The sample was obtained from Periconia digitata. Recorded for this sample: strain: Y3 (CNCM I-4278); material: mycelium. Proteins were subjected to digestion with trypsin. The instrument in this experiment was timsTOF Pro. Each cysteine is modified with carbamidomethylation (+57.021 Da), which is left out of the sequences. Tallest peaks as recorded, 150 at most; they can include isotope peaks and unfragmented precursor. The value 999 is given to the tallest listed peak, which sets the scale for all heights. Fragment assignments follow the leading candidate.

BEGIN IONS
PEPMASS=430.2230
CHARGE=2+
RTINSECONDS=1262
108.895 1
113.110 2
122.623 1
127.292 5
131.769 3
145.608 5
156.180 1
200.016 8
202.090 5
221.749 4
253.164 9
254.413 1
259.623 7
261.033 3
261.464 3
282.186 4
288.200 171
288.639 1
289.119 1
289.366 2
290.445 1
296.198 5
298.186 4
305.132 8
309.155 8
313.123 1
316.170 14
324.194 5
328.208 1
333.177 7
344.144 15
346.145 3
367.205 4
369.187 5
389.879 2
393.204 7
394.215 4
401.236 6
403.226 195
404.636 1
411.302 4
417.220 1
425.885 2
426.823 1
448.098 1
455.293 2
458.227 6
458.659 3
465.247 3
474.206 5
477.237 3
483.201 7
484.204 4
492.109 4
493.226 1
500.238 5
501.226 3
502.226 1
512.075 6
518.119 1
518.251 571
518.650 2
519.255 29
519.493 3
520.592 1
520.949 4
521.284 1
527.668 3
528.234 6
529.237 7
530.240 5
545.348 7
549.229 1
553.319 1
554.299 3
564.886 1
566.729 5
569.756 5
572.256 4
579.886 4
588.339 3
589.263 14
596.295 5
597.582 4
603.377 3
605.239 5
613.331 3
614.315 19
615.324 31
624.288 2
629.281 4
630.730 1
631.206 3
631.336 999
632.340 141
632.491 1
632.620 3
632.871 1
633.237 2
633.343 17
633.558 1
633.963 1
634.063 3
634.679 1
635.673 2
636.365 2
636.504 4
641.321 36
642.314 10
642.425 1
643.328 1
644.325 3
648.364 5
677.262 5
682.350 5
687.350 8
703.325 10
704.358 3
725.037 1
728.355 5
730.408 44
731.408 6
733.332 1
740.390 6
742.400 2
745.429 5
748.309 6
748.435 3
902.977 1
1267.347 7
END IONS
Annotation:
y2 +LR	288.20
y3 +D	403.23
y4 +D	518.25
y5 +L	631.34
y5²⁺	316.17
y6 +V	730.41
b5	572.26
y4-H2O	500.24
y4-NH3	501.23
y5-H2O	613.33
y5-NH3	614.32
internal LDD	344.14
y4-NH3 isotope	502.23
y4 isotope	519.26
y5 isotope	632.34
y6 isotope	731.41
Suggested sequence: EVLDDLR
Probability: 0.98
Modified residues: none | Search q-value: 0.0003 | Measured neutral mass: 858.431 Da